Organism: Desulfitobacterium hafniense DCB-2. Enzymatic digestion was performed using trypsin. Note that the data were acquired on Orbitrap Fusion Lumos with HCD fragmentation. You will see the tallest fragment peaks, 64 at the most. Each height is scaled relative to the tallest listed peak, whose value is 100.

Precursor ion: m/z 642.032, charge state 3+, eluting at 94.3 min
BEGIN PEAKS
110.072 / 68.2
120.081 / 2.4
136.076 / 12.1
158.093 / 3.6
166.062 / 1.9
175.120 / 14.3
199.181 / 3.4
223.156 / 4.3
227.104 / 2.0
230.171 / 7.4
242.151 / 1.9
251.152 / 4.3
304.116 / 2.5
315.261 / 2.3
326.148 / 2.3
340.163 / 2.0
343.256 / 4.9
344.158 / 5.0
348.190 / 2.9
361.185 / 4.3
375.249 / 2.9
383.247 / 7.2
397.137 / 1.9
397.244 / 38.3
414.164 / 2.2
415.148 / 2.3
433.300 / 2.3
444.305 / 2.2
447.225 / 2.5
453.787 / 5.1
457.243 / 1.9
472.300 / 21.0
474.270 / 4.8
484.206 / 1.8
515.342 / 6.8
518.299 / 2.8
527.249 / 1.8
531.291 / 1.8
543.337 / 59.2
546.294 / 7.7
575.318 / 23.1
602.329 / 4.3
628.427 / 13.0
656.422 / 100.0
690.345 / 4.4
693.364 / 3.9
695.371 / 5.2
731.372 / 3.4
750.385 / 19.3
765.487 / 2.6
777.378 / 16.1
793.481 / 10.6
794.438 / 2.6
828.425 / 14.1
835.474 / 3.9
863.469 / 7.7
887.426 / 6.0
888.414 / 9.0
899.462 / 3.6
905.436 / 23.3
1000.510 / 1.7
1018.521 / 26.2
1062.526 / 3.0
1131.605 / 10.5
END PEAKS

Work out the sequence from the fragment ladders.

Given a precursor m/z of 642.032 and a charge of 3+, the neutral mass equals 1923.074 Da.

Stepping through the y ions from the C-terminus, beginning from water plus a proton (19.018):
y1 175.120: +156.102 = R
y(n) 361.185: +186.065 = maybe W, or A + D, or E + G; order not shown
y(n) 474.270: +113.085 = L/I
y(n) 575.318: +101.048 = T
y(n) 690.345: +115.027 = D
y(n) 777.378: +87.033 = S
y(n) 905.436: +128.058 = Q
y(n) 1018.521: +113.085 = L/I
y(n) 1131.605: +113.084 = L/I
Beyond the last y ion, up to the whole peptide (MH+): 792.48 = an open gap

The b series is read from the N-terminus and starts from a proton (1.007):
b1 343.256: +342.249 = L/I with the terminal +229.16
b2 472.300: +129.044 = E
b3 543.337: +71.037 = A
b4 656.422: +113.085 = L/I
b5 793.481: +137.059 = H

The steps fix [+229.1629]-LEALHLLQSDTL[186.065]R, where a mass stands for residues that they leave open. Mass does not tell L from I, so L stands for either.

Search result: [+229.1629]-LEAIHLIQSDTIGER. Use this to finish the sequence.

- GE: calculated 186.064, observed 186.065
Its calculated mass is 1923.063 Da, and the precursor gives 1923.074.

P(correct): 99%
Ion assignments: 175.120 y1, 361.185 y3, 474.270 y4, 575.318 y5, 690.345 y6, 777.378 y7, 905.436 y8, 1018.521 y9, 1131.605 y10, 343.256 b1, 472.300 b2, 543.337 b3, 656.422 b4, 793.481 b5, 397.244 b5 2+, 453.787 b6 2+, 158.093 y1-NH3, 344.158 y3-NH3, 457.243 y4-NH3, 887.426 y8-H2O, 888.414 y8-NH3, 1000.510 y9-H2O, 315.261 a1, 444.305 a2, 515.342 a3, 628.427 a4, 765.487 a5, 223.156 internal IH-CO, 242.151 internal IQ, 251.152 internal IH, 304.116 internal SDT, 110.072 H immonium, 230.171 tag ion